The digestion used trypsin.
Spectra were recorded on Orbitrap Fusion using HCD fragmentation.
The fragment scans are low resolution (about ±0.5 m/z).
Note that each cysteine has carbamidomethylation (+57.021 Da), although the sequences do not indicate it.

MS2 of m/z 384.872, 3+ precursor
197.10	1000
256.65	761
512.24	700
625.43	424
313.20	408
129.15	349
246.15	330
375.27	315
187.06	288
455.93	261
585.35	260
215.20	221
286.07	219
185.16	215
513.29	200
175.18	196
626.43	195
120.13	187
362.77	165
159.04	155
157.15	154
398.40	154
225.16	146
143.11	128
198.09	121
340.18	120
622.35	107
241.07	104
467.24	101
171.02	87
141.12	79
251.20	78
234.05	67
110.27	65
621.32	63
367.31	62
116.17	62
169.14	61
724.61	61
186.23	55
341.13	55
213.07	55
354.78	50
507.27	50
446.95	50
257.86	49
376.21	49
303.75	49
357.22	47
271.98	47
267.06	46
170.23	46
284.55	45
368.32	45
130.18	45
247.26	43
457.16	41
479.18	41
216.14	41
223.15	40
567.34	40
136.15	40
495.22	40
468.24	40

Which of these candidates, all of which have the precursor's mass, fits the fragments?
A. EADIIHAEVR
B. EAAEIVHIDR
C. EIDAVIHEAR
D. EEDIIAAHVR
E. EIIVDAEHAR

(C)

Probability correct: 0.99
Explained peaks: 110.27 (immonium H), 157.15 (y1-H2O), 175.18 (y1), 215.20 (a2), 225.16 (b2-H2O), 246.15 (y2), 256.65 (y4 2+), 313.20 (y5 2+), 340.18 (b3-H2O), 357.22 (y3-H2O), 362.77 (y6 2+), 375.27 (y3), 376.21 (y3 isotope), 398.40 (y7 2+), 455.93 (y8 2+), 512.24 (y4 or y9 2+), 625.43 (y5), 626.43 (y5 isotope), 724.61 (y6)